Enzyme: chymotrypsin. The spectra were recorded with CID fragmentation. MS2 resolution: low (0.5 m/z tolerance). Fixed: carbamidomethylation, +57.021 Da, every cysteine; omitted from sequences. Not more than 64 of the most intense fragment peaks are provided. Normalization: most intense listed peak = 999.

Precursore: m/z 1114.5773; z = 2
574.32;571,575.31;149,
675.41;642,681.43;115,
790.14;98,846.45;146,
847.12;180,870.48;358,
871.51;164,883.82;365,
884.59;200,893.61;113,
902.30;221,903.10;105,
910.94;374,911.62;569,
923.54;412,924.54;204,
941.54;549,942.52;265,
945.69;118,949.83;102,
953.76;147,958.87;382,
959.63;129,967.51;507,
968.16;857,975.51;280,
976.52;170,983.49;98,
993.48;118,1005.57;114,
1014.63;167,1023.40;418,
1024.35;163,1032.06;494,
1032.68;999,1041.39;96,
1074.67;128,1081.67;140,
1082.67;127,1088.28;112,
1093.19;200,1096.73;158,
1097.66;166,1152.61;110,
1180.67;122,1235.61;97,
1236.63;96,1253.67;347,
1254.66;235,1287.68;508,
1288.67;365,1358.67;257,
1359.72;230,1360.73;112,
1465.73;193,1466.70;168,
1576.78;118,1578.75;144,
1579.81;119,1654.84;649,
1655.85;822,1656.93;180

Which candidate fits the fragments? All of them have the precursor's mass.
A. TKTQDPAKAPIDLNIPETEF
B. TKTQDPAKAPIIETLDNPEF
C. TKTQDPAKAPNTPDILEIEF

Select C (TKTQDPAKAPNTPDILEIEF).

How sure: secure, 99%
Assigned peaks:
574.32 b5
575.31 b5 iso1
790.14 b15++
846.45 b16++
870.48 b8
871.51 b8 iso1
910.94 b17++
923.54 b9-H2O
941.54 b9
942.52 b9 iso1
967.51 b18++
975.51 y8
976.52 y8 iso1
1032.06 b19++
1152.61 b11
1235.61 b12-H2O
1253.67 b12
1254.66 b12 iso1
1287.68 y11
1288.67 y11 iso1
1358.67 y12
1359.72 y12 iso1
1465.73 b14
1466.70 b14 iso1
1578.75 b15
1579.81 b15 iso1
1654.84 y15
1655.85 y15 iso1